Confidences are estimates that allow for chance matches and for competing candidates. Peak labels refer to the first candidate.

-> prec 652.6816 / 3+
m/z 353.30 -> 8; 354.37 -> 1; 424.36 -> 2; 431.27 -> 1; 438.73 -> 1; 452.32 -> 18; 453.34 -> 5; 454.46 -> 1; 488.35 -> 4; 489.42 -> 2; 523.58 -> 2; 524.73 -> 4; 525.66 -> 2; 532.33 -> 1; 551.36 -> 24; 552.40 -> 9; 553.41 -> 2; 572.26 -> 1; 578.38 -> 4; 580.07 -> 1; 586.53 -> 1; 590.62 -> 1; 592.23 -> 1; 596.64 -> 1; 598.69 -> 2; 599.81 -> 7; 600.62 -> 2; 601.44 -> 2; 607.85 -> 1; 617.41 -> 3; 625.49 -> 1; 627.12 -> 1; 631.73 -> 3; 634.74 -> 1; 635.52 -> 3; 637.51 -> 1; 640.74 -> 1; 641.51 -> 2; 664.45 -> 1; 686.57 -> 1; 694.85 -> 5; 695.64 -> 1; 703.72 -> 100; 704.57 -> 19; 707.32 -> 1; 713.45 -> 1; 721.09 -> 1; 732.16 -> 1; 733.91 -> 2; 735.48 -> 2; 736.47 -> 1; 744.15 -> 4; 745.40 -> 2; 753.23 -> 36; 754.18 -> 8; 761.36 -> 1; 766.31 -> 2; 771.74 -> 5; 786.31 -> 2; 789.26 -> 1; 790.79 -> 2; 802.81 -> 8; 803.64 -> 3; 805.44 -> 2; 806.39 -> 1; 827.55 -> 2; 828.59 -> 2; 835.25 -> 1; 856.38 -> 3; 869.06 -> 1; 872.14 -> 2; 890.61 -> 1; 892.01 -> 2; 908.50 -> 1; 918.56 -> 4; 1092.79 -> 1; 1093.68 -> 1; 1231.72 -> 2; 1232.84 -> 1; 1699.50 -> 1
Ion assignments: 488.35 -> y4, 601.44 -> y5, 524.73 -> y9²⁺, 703.72 -> y12²⁺, 753.23 -> y13²⁺, 802.81 -> y14²⁺, 353.30 -> b3, 452.32 -> b4, 551.36 -> b5, 744.15 -> y13-H2O²⁺, 424.36 -> a4, 354.37 -> b3+i, 453.34 -> b4+i, 489.42 -> y4+i, 552.40 -> b5+i
Sequence: (-17.03)-QLQVVPLFGDM(+15.99)QIELAR (confidence 99%)
Modifications: cyclisation to pyroglutamate on the N-terminus and oxidation on M11
Monoisotopic mass: 1955.0186 Da
Precursor error: +2.2 ppm
Share of listed intensity explained: 61%
Backbone bonds with an ion: 6 of 16
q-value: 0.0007
Measured neutral mass: 1955.023 Da
Residues whose order the peaks leave open: Q1-Q3, P6-F8, G9-Q12, E14-R17

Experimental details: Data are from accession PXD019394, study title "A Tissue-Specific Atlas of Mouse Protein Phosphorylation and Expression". The sample comes from Mus musculus. Conditions of this sample: run type: fraction series; material: brain; extract: whole proteome, in-gel tryptic digest; fraction: 4. Proteolytic enzyme: trypsin. Precursors were fragmented using CID; instrument: LTQ Orbitrap. Fragment masses are of low resolution, good to about 0.5 m/z.